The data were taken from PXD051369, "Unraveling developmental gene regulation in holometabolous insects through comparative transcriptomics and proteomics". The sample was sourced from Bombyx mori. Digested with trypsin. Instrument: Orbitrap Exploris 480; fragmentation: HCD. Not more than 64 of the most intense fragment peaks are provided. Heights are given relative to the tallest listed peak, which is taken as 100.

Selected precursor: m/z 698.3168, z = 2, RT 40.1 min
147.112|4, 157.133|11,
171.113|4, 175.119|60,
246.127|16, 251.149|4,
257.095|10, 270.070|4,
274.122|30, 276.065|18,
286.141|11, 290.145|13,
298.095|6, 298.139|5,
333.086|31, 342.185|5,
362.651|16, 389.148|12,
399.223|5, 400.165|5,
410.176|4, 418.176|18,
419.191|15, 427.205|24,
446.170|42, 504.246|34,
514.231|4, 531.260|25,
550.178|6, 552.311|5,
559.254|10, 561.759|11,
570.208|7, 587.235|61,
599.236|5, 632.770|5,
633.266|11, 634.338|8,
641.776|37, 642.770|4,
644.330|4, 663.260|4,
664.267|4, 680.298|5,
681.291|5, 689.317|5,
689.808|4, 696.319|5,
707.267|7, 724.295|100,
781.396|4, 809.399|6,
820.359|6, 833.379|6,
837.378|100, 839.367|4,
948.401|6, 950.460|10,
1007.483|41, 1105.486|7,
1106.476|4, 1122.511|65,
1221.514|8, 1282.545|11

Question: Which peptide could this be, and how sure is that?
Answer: LC(+57.02)DGILHC(+57.02)HDR
Confidence: secure, 99%

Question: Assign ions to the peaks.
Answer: [(724.295, "y5"), (837.378, "y6"), (1122.511, "y9"), (587.235, "y4"), (175.119, "y1"), (446.170, "b4"), (1007.483, "y8"), (641.776, "y10^2"), (504.246, "y8^2"), (333.086, "C(+57.02)DG internal"), (274.122, "b2"), (531.260, "a5"), (427.205, "y3"), (276.065, "C(+57.02)D internal"), (418.176, "a4"), (246.127, "a2"), (362.651, "y5^2"), (419.191, "y6^2"), (290.145, "y2"), (389.148, "b3"), (561.759, "y9^2"), (1282.545, "y10"), (633.266, "y10-NH3^2"), (286.141, "DGI internal"), (559.254, "b5"), (950.460, "y7"), (1221.514, "b10"), (707.267, "y5-NH3"), (1105.486, "y9-NH3"), (570.208, "y4-NH3"), (820.359, "y6-NH3"), (550.178, "HC(+57.02)HD internal"), (298.095, "HC(+57.02) internal"), (809.399, "b7"), (632.770, "y10-H2O^2"), (689.317, "p-H2O^2"), (399.223, "DGIL internal"), (251.149, "LH internal"), (410.176, "y3-NH3"), (171.113, "GI internal"), (689.808, "p-NH3^2")]

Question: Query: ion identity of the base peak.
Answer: The ion y5 accounts for m/z 724.295: the last 5 residues (HCHDR), charge 1+.

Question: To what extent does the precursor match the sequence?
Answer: m/z (calc) = 698.3164; error = +0.5 ppm.

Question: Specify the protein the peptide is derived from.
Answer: Serine protease nudel (692672, A0A8R2C6P3), residues 1841 to 1851.